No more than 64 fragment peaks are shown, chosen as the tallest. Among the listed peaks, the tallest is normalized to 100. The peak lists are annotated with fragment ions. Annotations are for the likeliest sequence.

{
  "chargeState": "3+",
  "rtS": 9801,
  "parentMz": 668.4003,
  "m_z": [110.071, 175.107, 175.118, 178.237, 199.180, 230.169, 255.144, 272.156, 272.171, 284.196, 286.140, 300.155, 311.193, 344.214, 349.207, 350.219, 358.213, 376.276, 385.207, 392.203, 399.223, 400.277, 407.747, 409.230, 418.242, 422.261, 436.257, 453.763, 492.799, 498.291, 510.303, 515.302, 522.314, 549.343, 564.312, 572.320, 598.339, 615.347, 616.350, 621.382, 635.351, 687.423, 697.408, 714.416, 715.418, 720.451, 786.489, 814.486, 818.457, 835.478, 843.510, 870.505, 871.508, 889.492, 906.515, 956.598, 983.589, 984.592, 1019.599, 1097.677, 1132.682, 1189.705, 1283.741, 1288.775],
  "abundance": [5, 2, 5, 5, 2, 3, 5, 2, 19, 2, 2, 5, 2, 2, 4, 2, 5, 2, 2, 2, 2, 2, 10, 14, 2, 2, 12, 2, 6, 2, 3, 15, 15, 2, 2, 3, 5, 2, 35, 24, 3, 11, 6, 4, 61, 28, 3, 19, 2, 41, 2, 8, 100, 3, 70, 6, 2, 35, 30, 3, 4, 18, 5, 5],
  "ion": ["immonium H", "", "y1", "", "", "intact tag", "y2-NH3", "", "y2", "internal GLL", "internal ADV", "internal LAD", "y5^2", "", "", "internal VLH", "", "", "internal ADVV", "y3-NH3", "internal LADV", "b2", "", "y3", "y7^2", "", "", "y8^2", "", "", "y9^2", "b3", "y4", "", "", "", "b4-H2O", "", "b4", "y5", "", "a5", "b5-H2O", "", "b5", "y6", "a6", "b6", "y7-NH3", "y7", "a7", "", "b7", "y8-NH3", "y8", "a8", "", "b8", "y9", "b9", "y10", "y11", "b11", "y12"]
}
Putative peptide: [TMT6plex]-GLDTVVGLLADVVLHPR
Match confidence: high
PTMs: a TMT 6/10/11-plex tag on the N-terminus | Molecular formula: C88[13C]4H156N23[15N]O25 | Mass error: +0.6 ppm | Bond coverage: 15 of 16 | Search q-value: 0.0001 | Protein: Alpha-MPP (PMPCA, A0ABI8A4T2) | Taxon: Felis catus | Residues the ladder does not order: G1-L2

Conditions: The material is from Felis catus. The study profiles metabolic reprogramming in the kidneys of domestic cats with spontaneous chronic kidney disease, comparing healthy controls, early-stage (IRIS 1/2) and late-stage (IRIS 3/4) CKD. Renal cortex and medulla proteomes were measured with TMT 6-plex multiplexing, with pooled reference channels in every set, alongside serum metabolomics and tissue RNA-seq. Conditions of this sample: material: kidney medulla. The protease here was trypsin. Spectrometer: Orbitrap Fusion Lumos.